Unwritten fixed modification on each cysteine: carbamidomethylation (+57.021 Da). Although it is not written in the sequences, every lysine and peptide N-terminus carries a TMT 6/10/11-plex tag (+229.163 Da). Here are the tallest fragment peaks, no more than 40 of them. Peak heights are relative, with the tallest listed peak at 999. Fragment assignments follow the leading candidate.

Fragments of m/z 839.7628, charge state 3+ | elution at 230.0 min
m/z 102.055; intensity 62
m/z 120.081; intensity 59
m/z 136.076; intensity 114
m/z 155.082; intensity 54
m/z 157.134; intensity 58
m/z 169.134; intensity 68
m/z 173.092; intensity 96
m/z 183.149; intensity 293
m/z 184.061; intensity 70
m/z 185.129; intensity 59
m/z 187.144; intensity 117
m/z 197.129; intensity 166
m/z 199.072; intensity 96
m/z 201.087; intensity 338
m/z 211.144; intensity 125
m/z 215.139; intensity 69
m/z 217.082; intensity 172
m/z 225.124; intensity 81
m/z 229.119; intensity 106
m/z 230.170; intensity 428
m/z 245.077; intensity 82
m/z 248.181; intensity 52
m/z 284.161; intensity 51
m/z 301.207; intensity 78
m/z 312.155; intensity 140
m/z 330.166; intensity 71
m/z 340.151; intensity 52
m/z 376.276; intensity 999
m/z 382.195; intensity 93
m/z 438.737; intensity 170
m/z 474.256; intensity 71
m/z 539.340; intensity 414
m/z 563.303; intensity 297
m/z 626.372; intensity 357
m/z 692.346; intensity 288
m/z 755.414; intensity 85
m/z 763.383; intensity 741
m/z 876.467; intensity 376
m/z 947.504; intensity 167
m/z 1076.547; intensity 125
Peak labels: y1 +K (376.28); y2 +Y (539.34); y3 +S (626.37); y4 +E (755.41); b1 +A (301.21); b3 +FD (563.30); b4 +E (692.35); b5 +A (763.38); b6 +I (876.47); b7 +A (947.50); b8 +E (1076.55); internal AI-28 (157.13); internal EA-28 (173.09); internal AI (185.13); internal TL-28 (187.14); internal TL-18 (197.13); internal DT-18 (199.07); internal EA (201.09); internal TL (215.14); internal DT (217.08); internal LD (229.12); internal DE (245.08); internal LDT-18 (312.16); internal LDT (330.17); immonium E (102.06); immonium F (120.08); immonium Y (136.08); whole tag (230.17)
Rank 1: AFDEAIAELDTLDEESYK
Match confidence: firm
Elemental formula: C106[13C]8H175N21[15N]2O40
Calculated mass: 2516.2576 Da
Error: +3.6 ppm
Intensity explained: 84%
Cleavages seen: 11 of 17
Stretches of unproven order: F2-D3, L9-E14

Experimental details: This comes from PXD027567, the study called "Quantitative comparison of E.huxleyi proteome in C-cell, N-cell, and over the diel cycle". The sample was obtained from Emiliania huxleyi. Digestion protease: trypsin. Fragment spectra were generated by HCD and measured on Q Exactive HF.